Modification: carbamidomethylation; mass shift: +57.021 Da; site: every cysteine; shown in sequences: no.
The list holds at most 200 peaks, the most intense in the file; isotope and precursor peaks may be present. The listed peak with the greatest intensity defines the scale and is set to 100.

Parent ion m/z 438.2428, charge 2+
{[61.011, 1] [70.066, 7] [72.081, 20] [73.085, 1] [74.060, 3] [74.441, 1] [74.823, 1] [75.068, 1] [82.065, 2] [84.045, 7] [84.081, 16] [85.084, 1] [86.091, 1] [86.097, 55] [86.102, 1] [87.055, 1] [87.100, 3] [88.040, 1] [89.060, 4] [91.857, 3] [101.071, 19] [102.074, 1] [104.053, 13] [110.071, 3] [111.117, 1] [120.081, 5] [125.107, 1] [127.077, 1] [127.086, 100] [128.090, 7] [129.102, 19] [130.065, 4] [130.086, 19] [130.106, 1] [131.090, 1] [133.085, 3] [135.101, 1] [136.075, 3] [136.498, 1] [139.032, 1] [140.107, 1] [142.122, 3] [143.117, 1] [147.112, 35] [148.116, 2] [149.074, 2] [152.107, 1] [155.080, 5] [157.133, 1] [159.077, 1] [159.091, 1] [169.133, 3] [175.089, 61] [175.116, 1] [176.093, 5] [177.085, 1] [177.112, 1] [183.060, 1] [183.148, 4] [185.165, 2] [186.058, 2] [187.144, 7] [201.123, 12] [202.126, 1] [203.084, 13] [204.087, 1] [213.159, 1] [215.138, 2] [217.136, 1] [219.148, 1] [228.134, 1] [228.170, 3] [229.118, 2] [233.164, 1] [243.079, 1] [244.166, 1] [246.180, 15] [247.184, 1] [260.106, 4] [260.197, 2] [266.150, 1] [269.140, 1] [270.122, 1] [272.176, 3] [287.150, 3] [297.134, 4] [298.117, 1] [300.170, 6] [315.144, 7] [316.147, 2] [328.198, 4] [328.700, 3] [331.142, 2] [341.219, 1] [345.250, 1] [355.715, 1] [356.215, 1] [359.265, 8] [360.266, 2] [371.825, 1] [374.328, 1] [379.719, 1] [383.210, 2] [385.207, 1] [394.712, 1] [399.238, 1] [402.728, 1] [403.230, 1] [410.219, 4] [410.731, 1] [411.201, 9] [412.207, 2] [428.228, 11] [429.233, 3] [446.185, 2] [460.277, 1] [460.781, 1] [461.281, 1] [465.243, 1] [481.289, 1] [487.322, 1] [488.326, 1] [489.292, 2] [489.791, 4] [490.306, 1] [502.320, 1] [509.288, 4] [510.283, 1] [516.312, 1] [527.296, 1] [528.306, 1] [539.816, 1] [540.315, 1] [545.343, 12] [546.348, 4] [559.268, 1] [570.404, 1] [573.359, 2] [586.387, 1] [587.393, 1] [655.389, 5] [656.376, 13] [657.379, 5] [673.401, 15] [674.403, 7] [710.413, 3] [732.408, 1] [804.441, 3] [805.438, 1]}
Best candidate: AMQWLVK (confidence 99%)
Elemental formula: C41H66N10O9S; Precursor mass error: -2.8 ppm; Backbone bonds with an ion: 6 of 6; Protein: Metacaspase-1 (MCA1, Q08601); Protein's organism: Saccharomyces cerevisiae; Measured neutral mass: 874.471 Da
Labelled peaks: 72.081 [imm V] | 73.085 [imm V iso1] | 84.045 [imm Q-17] | 84.081 [imm K-17] | 85.084 [imm K-17 iso1] | 86.097 [imm L/I] | 87.100 [imm L/I iso1] | 101.071 [imm Q] | 102.074 [imm Q iso1] | 104.053 [imm M] | 129.102 [y1-18] | 130.086 [y1-17] | 130.106 [y1-18 iso1] | 131.090 [y1-17 iso1] | 147.112 [y1] | 148.116 [y1 iso1] | 159.091 [imm W] | 175.089 [a2] | 176.093 [a2 iso1] | 185.165 [int LV-28] | 203.084 [b2] | 204.087 [b2 iso1] | 213.159 [int LV] | 228.170 [y2-18] | 246.180 [y2] | 247.184 [y2 iso1] | 260.106 [int MQ] | 272.176 [int WL-28] | 287.150 [int QW-28] | 300.170 [int WL] | 315.144 [int QW] | 316.147 [int QW iso1] | 331.142 [b3] | 359.265 [y3] | 360.266 [y3 iso1] | 399.238 [int WLV] | 402.728 [y6(2+)] | 403.230 [y6(2+) iso1] | 428.228 [int QWL] | 429.233 [int QWL iso1] | 446.185 [int MQW] | 527.296 [int QWLV] | 545.343 [y4] | 546.348 [y4 iso1] | 559.268 [int MQWL] | 656.376 [y5-17] | 657.379 [y5-17 iso1] | 673.401 [y5] | 674.403 [y5 iso1] | 804.441 [y6] | 805.438 [y6 iso1]

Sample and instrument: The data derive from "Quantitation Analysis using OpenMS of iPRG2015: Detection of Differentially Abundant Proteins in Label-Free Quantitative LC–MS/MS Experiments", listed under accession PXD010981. The sample comes from Saccharomyces cerevisiae. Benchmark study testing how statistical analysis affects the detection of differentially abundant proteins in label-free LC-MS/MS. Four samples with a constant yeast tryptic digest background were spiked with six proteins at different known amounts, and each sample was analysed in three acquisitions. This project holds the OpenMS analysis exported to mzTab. The sample: strain: S288c (ATCC 204508); material: tryptic digest of whole cells with spiked-in protein digests; spike-in mixture: sample 1. Proteolytic enzyme: trypsin. Acquisition details: instrument Q Exactive, fragmentation HCD.